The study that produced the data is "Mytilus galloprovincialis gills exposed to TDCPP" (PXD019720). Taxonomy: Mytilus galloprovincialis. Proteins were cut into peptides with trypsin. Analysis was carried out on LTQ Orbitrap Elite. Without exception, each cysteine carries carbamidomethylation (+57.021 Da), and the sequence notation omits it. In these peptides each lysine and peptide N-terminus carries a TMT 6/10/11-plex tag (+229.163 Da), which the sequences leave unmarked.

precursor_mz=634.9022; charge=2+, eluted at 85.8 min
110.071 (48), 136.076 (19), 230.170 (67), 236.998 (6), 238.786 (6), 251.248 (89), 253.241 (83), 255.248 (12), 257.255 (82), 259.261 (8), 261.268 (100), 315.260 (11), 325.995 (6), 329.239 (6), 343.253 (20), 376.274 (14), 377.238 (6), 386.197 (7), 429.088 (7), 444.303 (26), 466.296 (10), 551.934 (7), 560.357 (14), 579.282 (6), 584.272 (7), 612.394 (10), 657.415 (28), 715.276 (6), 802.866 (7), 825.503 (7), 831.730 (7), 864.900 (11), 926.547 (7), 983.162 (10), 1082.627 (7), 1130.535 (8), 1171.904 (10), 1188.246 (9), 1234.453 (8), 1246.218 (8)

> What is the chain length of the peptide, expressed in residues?
Its length is 8 residues.

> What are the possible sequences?
LTPAPPSK (0.98)

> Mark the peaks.
376.27 is y1; 560.36 is y3; 657.42 is y4; 825.50 is y6; 926.55 is y7; 343.25 is b1; 444.30 is b2; 612.39 is b4; 315.26 is a1; 230.17 is tag ion

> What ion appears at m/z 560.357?
Peak at m/z 560.357, assigned y3: the last 3 residues (PSK), charge 1+.

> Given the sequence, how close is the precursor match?
A theoretical m/z of 634.9026 puts the error at -0.6 ppm.

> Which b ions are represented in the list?
b1, b2 and b4.

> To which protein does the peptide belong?
WAPL domain-containing protein (MGAL_10B043489, A0A8B6F3G6), residues 996 to 1003.